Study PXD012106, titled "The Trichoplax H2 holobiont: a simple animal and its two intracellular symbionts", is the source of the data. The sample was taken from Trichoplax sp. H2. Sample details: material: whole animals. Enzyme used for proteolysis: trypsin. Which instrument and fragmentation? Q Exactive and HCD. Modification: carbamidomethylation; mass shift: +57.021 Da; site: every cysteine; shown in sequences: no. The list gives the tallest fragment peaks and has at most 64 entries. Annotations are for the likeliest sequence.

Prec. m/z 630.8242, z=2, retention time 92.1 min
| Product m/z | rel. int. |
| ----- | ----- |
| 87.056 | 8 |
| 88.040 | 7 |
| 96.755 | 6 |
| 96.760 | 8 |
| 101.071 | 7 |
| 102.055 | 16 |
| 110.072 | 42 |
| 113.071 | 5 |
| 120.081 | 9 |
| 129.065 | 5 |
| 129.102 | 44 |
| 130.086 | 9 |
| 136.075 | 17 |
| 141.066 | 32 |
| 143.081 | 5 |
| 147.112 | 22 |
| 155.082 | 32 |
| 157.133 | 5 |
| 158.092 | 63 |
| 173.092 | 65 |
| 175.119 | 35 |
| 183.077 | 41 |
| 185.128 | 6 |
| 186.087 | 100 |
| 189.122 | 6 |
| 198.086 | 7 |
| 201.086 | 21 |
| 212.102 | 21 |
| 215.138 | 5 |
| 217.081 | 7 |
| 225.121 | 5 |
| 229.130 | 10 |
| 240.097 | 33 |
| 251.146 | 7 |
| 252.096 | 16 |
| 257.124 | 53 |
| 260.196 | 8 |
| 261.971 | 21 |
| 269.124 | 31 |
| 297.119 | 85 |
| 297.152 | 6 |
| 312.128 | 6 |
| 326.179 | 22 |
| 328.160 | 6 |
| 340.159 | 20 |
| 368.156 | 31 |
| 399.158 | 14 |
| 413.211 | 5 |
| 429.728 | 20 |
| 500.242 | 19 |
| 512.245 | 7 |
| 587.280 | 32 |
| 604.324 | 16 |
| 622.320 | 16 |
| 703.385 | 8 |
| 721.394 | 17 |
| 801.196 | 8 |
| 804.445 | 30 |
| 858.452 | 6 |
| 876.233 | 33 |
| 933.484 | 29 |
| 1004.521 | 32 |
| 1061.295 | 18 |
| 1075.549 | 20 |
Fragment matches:
mz,ion
147.112,y1
260.196,y2
604.324,y5
703.385,y6
804.445,y7
933.484,y8
1004.521,y9
1075.549,y10
186.087,b2
257.124,b3
328.160,b4
129.102,y1-18
130.086,y1-17
240.097,b3-17
87.056,a1
158.092,a2
229.130,a3
622.320,precursor-17(2+)
101.071,imm. Q
102.055,imm. E
Sequence: NAAAETVSQELK (firm, 99%)
PTMs: none
Precursor error: -1.5 ppm
Explained intensity: 39%
Cleavages seen: 8 of 11
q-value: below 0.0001
Observed mass: 1259.634 Da
Order taken from the database: N1-A2, S8-E10